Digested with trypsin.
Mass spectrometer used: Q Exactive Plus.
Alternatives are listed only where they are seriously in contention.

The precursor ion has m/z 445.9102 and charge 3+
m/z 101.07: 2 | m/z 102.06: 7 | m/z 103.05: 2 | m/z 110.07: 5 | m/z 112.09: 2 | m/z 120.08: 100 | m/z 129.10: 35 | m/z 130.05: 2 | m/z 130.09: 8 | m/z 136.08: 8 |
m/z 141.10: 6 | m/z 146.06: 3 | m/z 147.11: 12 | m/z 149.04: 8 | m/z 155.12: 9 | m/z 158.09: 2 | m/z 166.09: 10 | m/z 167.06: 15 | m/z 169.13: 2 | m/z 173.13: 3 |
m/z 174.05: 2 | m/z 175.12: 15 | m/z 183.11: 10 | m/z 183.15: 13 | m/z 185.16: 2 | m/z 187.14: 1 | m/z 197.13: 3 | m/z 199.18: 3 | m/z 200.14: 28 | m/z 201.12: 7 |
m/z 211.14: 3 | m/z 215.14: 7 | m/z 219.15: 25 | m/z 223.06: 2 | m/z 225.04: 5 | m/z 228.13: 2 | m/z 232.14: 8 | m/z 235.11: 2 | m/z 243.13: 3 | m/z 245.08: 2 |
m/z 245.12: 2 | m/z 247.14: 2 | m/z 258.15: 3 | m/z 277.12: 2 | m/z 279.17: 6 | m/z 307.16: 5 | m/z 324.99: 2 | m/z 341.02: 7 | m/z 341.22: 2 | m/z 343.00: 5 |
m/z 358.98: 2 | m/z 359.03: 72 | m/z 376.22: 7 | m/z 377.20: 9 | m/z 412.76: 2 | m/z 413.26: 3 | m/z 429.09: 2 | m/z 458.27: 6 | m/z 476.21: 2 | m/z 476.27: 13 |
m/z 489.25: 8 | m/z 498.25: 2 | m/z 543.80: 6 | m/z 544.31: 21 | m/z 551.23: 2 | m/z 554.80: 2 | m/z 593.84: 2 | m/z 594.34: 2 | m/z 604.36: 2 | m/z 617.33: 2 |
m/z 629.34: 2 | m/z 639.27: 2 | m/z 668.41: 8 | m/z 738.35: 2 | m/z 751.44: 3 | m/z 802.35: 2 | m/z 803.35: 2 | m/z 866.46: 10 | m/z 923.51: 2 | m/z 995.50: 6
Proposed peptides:
1) NLIEDFKVTEK: 0.99
Modifications: none | Theoretical neutral mass: 1334.7082 Da | Intensity explained: 42% | Bonds covered: 8 of 10 | Peptide ends: one end was not made by the enzyme | Residues the ladder does not order: N1-L2, T9-E10
Peak assignments:
102.06,imm E
120.08,imm F
129.10,y1-H2O
130.09,y1-NH3
147.11,y1
200.14,a2
228.13,b2
258.15,y2-H2O
341.22,b3
376.22,y6++
377.20,y3
476.27,y4
489.25,y8-H2O++
498.25,y8++
554.80,y9++
604.36,y5
751.44,y6
866.46,y7
995.50,y8